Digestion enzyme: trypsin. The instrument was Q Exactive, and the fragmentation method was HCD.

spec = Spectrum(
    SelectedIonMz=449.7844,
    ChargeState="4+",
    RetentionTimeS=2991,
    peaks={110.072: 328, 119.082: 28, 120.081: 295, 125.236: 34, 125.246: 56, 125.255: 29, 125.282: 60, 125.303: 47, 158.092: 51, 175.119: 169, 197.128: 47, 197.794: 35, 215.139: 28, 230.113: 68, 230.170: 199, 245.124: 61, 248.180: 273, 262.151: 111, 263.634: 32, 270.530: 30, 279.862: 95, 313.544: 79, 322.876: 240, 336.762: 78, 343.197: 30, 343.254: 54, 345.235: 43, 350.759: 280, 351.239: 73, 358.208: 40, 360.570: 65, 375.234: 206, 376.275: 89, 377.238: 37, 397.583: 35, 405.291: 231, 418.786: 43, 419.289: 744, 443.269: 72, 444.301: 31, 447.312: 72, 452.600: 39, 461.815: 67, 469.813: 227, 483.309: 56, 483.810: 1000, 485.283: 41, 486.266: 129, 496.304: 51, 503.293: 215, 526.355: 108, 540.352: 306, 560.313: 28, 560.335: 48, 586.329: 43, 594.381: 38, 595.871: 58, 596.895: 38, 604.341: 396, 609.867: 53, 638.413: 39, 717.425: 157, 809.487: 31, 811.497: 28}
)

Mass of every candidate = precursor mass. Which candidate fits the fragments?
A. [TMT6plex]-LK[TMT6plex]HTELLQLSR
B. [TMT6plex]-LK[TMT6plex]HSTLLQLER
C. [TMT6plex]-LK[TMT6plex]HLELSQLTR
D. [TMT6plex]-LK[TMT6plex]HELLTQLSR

D ([TMT6plex]-LK[TMT6plex]HELLTQLSR).

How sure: 0.99
Assignments: y1 +R (175.119) | y2 +S (262.151) | y3 +L (375.234) | y4 +Q (503.293) | y5 +T (604.341) | y6 +L (717.425) | b1 +[TMT6plex]-L (343.254) | b2++ +K[TMT6plex] (350.759) | b3++ +H (419.289) | b3+++ (279.862) | b4++ +E (483.810) | b4+++ (322.876) | b5++ +L (540.352) | b5+++ (360.570) | b6++ +L (596.895) | b10++ (811.497) | y1-NH3 (158.092) | y2-NH3 (245.124) | y3-NH3 (358.208) | y4-H2O (485.283) | y4-NH3 (486.266) | y5-H2O (586.329) | b7-H2O++ (638.413) | int LT-H2O (197.128) | int LT (215.139) | int TQ (230.113) | int LTQ (343.197) | imm. H (110.072) | tag ion (230.170)